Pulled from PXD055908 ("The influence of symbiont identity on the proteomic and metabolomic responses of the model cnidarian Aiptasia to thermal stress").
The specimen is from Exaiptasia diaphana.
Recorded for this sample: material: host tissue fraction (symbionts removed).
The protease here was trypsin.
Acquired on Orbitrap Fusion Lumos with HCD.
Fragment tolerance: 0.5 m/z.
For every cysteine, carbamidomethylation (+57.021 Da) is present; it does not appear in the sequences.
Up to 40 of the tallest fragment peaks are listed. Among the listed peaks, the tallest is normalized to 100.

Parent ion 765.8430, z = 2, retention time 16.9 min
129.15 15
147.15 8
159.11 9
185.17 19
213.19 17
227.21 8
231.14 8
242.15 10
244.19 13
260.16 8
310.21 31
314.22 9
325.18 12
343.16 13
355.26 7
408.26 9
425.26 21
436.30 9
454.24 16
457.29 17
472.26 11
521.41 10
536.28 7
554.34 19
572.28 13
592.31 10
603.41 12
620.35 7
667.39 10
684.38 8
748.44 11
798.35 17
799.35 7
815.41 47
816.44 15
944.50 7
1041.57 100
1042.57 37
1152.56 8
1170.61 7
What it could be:
1. TGTTEPEPDTEEPK | high, 99%
Mods: none
Calculated mass: 1529.6733 Da
Precursor mass error: -1.2 ppm
Share of listed intensity explained: 61%
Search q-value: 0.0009
From protein: Uncharacterized protein (A0A913WSS2)
Protein positions: 87-100
Protein's organism: Exaiptasia diaphana
Residues the ladder does not order: T1-G2, P8-D9, T10-E12
Identified fragments:
| m/z | ion |
|---|---|
| 147.15 | y1 |
| 244.19 | y2 |
| 603.41 | y5 |
| 815.41 | y7 |
| 408.26 | y7^2+ |
| 944.50 | y8 |
| 1041.57 | y9 |
| 521.41 | y9^2+ |
| 1170.61 | y10 |
| 159.11 | b2 |
| 260.16 | b3 |
| 129.15 | y1-18 |
| 227.21 | y2-17 |
| 355.26 | y3-18 |
| 798.35 | y7-17 |
| 1152.56 | y10-18 |
| 242.15 | b3-18 |
| 343.16 | b4-18 |
| 472.26 | b5-18 |
| 799.35 | y7-17 isotope |
| 816.44 | y7 isotope |
| 1042.57 | y9 isotope |